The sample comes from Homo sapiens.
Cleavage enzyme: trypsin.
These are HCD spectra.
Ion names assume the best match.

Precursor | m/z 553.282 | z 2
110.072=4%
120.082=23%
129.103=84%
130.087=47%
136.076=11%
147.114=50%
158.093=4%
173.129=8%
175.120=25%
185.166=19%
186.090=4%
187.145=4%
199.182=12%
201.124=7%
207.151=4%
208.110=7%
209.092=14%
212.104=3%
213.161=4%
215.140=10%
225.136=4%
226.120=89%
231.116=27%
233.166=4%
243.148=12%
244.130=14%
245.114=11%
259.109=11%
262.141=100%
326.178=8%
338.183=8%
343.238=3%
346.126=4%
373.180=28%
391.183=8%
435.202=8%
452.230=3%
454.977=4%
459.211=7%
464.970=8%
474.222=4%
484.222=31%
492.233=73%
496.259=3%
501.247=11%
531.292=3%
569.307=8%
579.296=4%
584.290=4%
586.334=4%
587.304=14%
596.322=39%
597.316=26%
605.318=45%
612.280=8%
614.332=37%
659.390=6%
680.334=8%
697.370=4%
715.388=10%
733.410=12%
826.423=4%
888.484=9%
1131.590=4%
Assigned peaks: y2 = 262.14; y1-H2O = 129.10; y4 = 492.23; y1 = 147.11; y1-NH3 = 130.09; y5 = 605.32; b5-H2O = 596.32; b5 = 614.33; b4-NH3 = 484.22; a2 = 231.12; Imm-F = 120.08; y5-H2O = 587.30; y2-H2O = 244.13; int(NK) = 243.15; y6 = 733.41; y2-NH3 = 245.11; b4 = 501.25; b2 = 259.11; b6 = 715.39; int(LT) = 215.14; y3 = 391.18; int(LTED) = 459.21; y4-H2O = 474.22; a5 = 586.33; int(LT-CO) = 187.15; b7-H2O = 826.42; int(TED) = 346.13; b6-H2O = 697.37; int(KLT) = 343.24
Putative IDs: {"(-17.03)-QFNKLTEDK": "99%"}
Molecular formula: C49H76N12O17; Calculated mass: 1104.5451 Da; Matched intensity: 65%; From protein: Transcription intermediary factor 1-beta (TRIM28, Q13263); Protein positions: 771-779; Organism: Homo sapiens; Observed mass: 1104.549 Da; Order taken from the database: Q1-F2